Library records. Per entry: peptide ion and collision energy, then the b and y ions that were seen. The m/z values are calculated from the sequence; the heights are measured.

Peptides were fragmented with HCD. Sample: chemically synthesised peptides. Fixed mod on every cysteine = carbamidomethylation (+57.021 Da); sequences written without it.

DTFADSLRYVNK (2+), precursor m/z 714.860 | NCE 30
  (1282.606, 38) <b11>
  (1212.637, 41) <y10>
  (1168.563, 72) <b10>
  (1069.495, 29) <b9>
  (1065.569, 98) <y9>
  (994.532, 99) <y8>
  (906.432, 25) <b8>
  (879.505, 63) <y7>
  (792.473, 19) <y6>
  (679.389, 24) <y5>
  (657.346, 58) <y11++>
  (637.246, 7) <b6>
  (606.822, 100) <y10++>
  (550.214, 10) <b5>
  (533.288, 27) <y9++>
  (523.287, 16) <y4>
  (497.769, 7) <y8++>
  (453.719, 8) <b8++>
  (440.256, 11) <y7++>
  (435.187, 21) <b4>
  (364.150, 35) <b3>
  (360.224, 13) <y3>
  (261.156, 83) <y2>
  (217.082, 51) <b2>
  (147.113, 41) <y1>

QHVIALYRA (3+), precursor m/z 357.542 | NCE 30
  (805.493, 4) <y7>
  (706.425, 5) <y6>
  (593.341, 35) <y5>
  (549.314, 11) <b5>
  (522.303, 61) <y4>
  (478.277, 11) <b4>
  (409.219, 100) <y3>
  (365.193, 58) <b3>
  (266.125, 31) <b2>
  (246.156, 9) <y2>
  (205.113, 2) <y3++>

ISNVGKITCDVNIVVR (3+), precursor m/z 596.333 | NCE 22
  (1188.641, 4) <y10>
  (1088.541, 6) <b10>
  (1075.556, 4) <y9>
  (974.509, 4) <y8>
  (837.454, 84) <y15++>
  (814.478, 8) <y7>
  (813.483, 4) <b8>
  (793.938, 100) <y14++>
  (736.916, 24) <y13++>
  (707.872, 6) <b13++>
  (699.451, 4) <y6>
  (687.382, 78) <y12++>
  (651.330, 10) <b12++>
  (600.383, 38) <y5>
  (594.308, 10) <b11++>
  (544.774, 14) <b10++>
  (538.282, 4) <y9++>
  (487.758, 4) <y8++>
  (486.340, 8) <y4>
  (414.235, 16) <b4>
  (373.256, 16) <y3>
  (350.229, 4) <y6++>
  (315.166, 8) <b3>
  (300.695, 4) <y5++>
  (274.187, 4) <y2>
  (201.123, 26) <b2>
  (175.119, 2) <y1>

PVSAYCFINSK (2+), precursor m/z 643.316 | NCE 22
  (1188.572, 8) <y10>
  (1139.519, 1) <b10>
  (1089.503, 100) <y9>
  (1052.487, 2) <b9>
  (1002.471, 13) <y8>
  (938.444, 5) <b8>
  (931.434, 23) <y7>
  (825.360, 3) <b7>
  (768.371, 17) <y6>
  (678.292, 3) <b6>
  (608.340, 7) <y5>
  (594.790, 3) <y10++>
  (545.255, 3) <y9++>
  (518.261, 9) <b5>
  (461.272, 5) <y4>
  (355.198, 15) <b4>
  (348.188, 14) <y3>
  (284.160, 18) <b3>
  (234.145, 6) <y2>
  (197.128, 67) <b2>
  (147.113, 3) <y1>

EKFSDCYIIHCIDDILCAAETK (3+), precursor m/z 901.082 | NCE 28
  (1658.788, 9) <y14>
  (1545.704, 24) <y13>
  (1408.645, 35) <y12>
  (1248.614, 31) <y11>
  (1222.550, 100) <y20++>
  (1163.021, 7) <b19++>
  (1156.534, 17) <b9>
  (1149.016, 74) <y19++>
  (1135.530, 34) <y10>
  (1105.500, 19) <y18++>
  (1047.986, 29) <y17++>
  (1043.450, 8) <b8>
  (1020.503, 19) <y9>
  (967.971, 16) <y16++>
  (955.427, 13) <b15++>
  (905.476, 21) <y8>
  (898.885, 20) <b14++>
  (886.440, 16) <y15++>
  (829.897, 17) <y14++>
  (792.392, 27) <y7>
  (773.355, 63) <y13++>
  (727.316, 17) <b11++>
  (679.308, 28) <y6>
  (647.300, 14) <b10++>
  (607.272, 10) <b5>
  (519.277, 13) <y5>
  (448.240, 14) <y4>
  (405.213, 33) <b3>
  (377.203, 9) <y3>
  (258.145, 19) <b2>
  (248.160, 28) <y2>
  (147.113, 21) <y1>

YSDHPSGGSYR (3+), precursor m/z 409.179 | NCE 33
  (860.401, 1) <y8>
  (723.342, 100) <y7>
  (626.289, 31) <y6>
  (539.257, 19) <y5>
  (531.734, 14) <y10++>
  (503.188, 1) <b4>
  (488.218, 2) <y9++>
  (482.236, 5) <y4>
  (430.704, 13) <y8++>
  (425.214, 4) <y3>
  (362.175, 25) <y7++>
  (338.182, 6) <y2>
  (251.103, 3) <b2>
  (213.111, 2) <y3++>
  (175.119, 15) <y1>

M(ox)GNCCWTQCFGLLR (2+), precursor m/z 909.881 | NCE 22
  (1644.643, 20) <b13>
  (1614.697, 5) <y12>
  (1531.558, 22) <b12>
  (1500.654, 40) <y11>
  (1361.453, 14) <b10>
  (1340.624, 51) <y10>
  (1214.385, 11) <b9>
  (1180.593, 67) <y9>
  (1054.354, 19) <b8>
  (994.514, 100) <y8>
  (926.295, 15) <b7>
  (893.466, 64) <y7>
  (836.363, 10) <y13++>
  (825.248, 20) <b6>
  (807.852, 29) <y12++>
  (765.408, 76) <y6>
  (750.831, 15) <y11++>
  (639.168, 18) <b5>
  (605.377, 34) <y5>
  (479.138, 22) <b4>
  (458.309, 65) <y4>
  (401.287, 12) <y3>
  (319.107, 18) <b3>
  (288.203, 43) <y2>
  (205.064, 12) <b2>
  (175.119, 49) <y1>

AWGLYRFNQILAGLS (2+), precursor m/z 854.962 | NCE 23
  (1490.790, 8) <b13>
  (1451.801, 2) <y13>
  (1433.769, 8) <b12>
  (1362.732, 19) <b11>
  (1281.695, 2) <y11>
  (1249.648, 17) <b10>
  (1136.564, 7) <b9>
  (1118.632, 1) <y10>
  (1008.505, 3) <b8>
  (894.462, 2) <b7>
  (802.441, 22) <b14++>
  (747.394, 3) <b6>
  (745.899, 100) <b13++>
  (717.388, 37) <b12++>
  (701.419, 2) <y7>
  (681.870, 34) <b11++>
  (625.327, 36) <b10++>
  (573.361, 4) <y6>
  (568.785, 16) <b9++>
  (460.277, 17) <y5>
  (428.229, 2) <b4>
  (347.193, 21) <y4>
  (315.145, 3) <b3>
  (276.155, 7) <y3>
  (258.124, 4) <b2>
  (219.134, 9) <y2>

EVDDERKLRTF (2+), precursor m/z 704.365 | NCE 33
  (872.411, 1) <b7>
  (744.316, 3) <b6>
  (664.414, 8) <y5>
  (639.844, 22) <y10++>
  (621.826, 17) <b10++>
  (590.309, 7) <y9++>
  (571.302, 15) <b9++>
  (536.319, 6) <y4>
  (532.796, 47) <y8++>
  (475.283, 100) <y7++>
  (459.172, 1) <b4>
  (423.235, 6) <y3>
  (410.761, 18) <y6++>
  (267.134, 4) <y2>
  (229.118, 2) <b2>
  (166.086, 2) <y1>

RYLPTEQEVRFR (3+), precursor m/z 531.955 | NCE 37
  (1161.601, 12) <y9>
  (1017.500, 24) <b8>
  (888.457, 11) <b7>
  (834.458, 9) <y6>
  (760.399, 53) <b6>
  (719.378, 80) <y11++>
  (637.846, 42) <y10++>
  (636.838, 21) <b10++>
  (631.356, 37) <b5>
  (581.304, 87) <y9++>
  (577.357, 8) <y4>
  (532.778, 11) <y8++>
  (482.254, 10) <y7++>
  (478.288, 7) <y3>
  (433.256, 100) <b3>
  (417.733, 67) <y6++>
  (322.187, 22) <y2>
  (320.172, 19) <b2>
  (289.182, 76) <y4++>
  (175.119, 93) <y1>

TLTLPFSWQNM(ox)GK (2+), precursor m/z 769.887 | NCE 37
  (1110.504, 21) <y9>
  (1013.451, 8) <y8>
  (866.383, 16) <y7>
  (779.350, 9) <y6>
  (593.271, 10) <y5>
  (555.755, 8) <y9++>
  (465.213, 21) <y4>
  (351.170, 9) <y3>
  (316.187, 56) <b3>
  (215.139, 100) <b2>
  (204.134, 6) <y2>
  (147.113, 2) <y1>

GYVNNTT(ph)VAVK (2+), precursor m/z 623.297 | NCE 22
  (1025.503, 34) <y9>
  (926.434, 100) <y8>
  (812.391, 31) <y7>
  (698.348, 15) <y6>
  (597.301, 10) <y5>
  (594.787, 10) <y10++>
  (548.246, 5) <b5>
  (513.255, 46) <y9++>
  (463.721, 5) <y8++>
  (434.203, 6) <b4>
  (416.287, 4) <y4>
  (320.160, 34) <b3>
  (317.218, 30) <y3>
  (246.181, 17) <y2>
  (221.092, 51) <b2>
  (147.113, 23) <y1>

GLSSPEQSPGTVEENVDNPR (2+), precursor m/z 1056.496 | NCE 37
  (1767.814, 7) <y16>
  (1670.762, 2) <y15>
  (1541.719, 6) <y14>
  (1413.661, 30) <y13>
  (1326.628, 100) <y12>
  (1229.576, 16) <y11>
  (1172.554, 7) <y10>
  (1071.506, 16) <y9>
  (972.438, 25) <y8>
  (884.411, 1) <y16++>
  (843.396, 18) <y7>
  (786.363, 1) <b8>
  (714.353, 21) <y6>
  (707.334, 1) <y13++>
  (699.331, 1) <b7>
  (663.818, 7) <y12++>
  (600.310, 6) <y5>
  (571.272, 3) <b6>
  (501.242, 12) <y4>
  (386.215, 72) <y3>
  (345.177, 2) <b4>
  (272.172, 30) <y2>
  (258.145, 7) <b3>
  (175.119, 12) <y1>
  (171.113, 13) <b2>

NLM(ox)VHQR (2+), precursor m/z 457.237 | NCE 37
  (686.340, 34) <y5>
  (539.305, 100) <y4>
  (440.236, 97) <y3>
  (400.216, 9) <y6++>
  (375.170, 19) <b3>
  (343.674, 13) <y5++>
  (303.178, 45) <y2>
  (270.156, 9) <y4++>
  (228.134, 25) <b2>
  (175.119, 51) <y1>